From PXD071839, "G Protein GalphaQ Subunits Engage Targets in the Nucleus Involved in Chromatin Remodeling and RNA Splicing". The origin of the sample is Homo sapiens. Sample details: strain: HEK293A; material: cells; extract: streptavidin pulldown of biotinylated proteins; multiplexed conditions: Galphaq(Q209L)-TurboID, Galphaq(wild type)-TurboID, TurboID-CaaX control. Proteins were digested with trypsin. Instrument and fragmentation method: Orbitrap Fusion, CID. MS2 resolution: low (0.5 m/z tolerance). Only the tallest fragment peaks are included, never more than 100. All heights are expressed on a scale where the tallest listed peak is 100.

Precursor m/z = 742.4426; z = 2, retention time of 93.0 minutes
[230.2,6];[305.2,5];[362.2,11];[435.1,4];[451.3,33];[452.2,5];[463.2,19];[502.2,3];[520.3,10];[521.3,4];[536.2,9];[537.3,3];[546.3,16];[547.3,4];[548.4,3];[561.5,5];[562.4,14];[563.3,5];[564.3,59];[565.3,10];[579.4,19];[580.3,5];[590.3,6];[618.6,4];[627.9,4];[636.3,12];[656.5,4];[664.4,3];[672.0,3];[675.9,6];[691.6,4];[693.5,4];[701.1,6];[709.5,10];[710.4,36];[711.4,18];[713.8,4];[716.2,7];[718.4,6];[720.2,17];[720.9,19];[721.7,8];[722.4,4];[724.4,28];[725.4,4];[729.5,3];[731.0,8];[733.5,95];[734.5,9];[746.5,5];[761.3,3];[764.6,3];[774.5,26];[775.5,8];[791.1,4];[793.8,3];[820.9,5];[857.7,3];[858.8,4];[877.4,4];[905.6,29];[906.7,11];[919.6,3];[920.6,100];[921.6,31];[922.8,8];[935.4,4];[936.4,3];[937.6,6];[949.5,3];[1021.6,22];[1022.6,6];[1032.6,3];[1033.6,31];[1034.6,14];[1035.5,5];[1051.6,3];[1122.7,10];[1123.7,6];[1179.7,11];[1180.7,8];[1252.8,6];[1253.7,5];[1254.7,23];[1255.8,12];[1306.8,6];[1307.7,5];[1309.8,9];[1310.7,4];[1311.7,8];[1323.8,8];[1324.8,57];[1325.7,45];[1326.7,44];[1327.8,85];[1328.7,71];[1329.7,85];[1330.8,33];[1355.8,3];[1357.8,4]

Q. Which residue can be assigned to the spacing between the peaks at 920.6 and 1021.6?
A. The spacing comes out at 101.0. That corresponds to threonine (T), residue mass 101.0.

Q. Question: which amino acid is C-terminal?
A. Lysine, i.e. K.

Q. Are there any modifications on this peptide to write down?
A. Yes, this peptide has a TMTpro tag on the N-terminus and a TMTpro tag on K8.

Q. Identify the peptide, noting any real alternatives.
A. [+304.2071]-GTTPLMQK[+304.2071] [0.98]

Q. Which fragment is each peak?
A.
y5+ 920.6
precursor-H2O++ 733.5
b3+ 564.3
y3+ 710.4
y1+ 451.3
y5+ isotope 921.6
b7+ 1033.6
b6+ 905.6
b5+ 774.5
y6+ 1021.6
b2+ 463.2
y2+ 579.4
y3+ isotope 711.4
b3-H2O+ 546.3
y2-NH3+ 562.4
b7+ isotope 1034.6
b1+ 362.2
b6+ isotope 906.7
y7+ 1122.7
b3+ isotope 565.3
a3+ 536.2
b5+ isotope 775.5
y6+ isotope 1022.6
y7+ isotope 1123.7
y2+ isotope 580.3
y2-H2O+ 561.5
y1+ isotope 452.2
a5+ 746.5
y2-NH3+ isotope 563.3

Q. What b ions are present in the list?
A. b1, b2, b3, b5, b6 and b7.